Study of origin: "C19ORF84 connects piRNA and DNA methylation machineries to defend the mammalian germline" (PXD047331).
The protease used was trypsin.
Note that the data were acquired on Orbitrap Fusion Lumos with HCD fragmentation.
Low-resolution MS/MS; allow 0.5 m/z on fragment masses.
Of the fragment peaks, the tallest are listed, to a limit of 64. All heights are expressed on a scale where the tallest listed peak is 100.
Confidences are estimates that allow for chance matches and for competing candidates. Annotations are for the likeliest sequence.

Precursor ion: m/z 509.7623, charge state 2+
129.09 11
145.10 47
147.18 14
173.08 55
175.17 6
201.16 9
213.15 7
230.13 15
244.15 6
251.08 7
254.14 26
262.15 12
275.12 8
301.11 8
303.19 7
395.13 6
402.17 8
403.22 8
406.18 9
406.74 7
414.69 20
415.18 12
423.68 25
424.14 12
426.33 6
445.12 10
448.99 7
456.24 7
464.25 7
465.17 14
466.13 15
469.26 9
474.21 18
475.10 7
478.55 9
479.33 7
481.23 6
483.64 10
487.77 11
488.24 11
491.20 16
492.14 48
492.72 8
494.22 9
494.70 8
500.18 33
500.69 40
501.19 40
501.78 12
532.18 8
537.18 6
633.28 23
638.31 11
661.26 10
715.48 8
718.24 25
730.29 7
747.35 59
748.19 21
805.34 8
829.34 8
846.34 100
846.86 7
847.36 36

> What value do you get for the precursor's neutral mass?
1017.510 Da, from (m/z − 1.00728) × 2.

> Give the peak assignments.
147.18 y1
275.12 y2
532.18 y4
633.28 y5
747.35 y6
846.34 y7
423.68 y7++
474.21 y8++
173.08 b2
129.09 y1-H2O
730.29 y6-NH3
254.14 b3-H2O
469.26 b5-H2O
145.10 a2
244.15 a3
500.69 precursor-H2O++
748.19 y6 isotope

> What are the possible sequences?
ATVNTQEQK (confidence 0.99)